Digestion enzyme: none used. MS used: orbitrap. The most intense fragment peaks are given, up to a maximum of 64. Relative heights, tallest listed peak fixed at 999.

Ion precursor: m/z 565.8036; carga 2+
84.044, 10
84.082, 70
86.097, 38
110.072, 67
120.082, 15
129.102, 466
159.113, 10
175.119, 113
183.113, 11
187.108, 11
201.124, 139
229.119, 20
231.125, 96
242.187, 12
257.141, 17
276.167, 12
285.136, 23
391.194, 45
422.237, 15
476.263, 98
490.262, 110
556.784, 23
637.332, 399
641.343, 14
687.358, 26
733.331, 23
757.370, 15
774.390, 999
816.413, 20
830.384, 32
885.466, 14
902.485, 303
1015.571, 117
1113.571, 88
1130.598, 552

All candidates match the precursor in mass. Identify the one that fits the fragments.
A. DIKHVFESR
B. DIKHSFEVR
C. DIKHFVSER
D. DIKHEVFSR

Which one? C, DIKHFVSER. Matched b and y ions by option: 7 for A, 6 for B, 9 for C and 6 for D.

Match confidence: 0.99
Ion assignments: {"y1": 175.12, "y3": 391.19, "y4": 490.26, "y5": 637.33, "y6": 774.39, "y7": 902.49, "y8": 1015.57, "b2": 229.12, "b5": 641.34, "y6-NH3": 757.37, "y7-NH3": 885.47, "b4-H2O": 476.26, "a2": 201.12, "precursor": 1130.60, "int(VS-CO)": 159.11, "int(VS)": 187.11, "int(IK)": 242.19, "int(HF-CO)": 257.14, "int(HF)": 285.14, "immonium E-H2O": 84.04, "immonium K-NH3": 84.08, "immonium L/I": 86.10, "immonium H": 110.07, "immonium F": 120.08}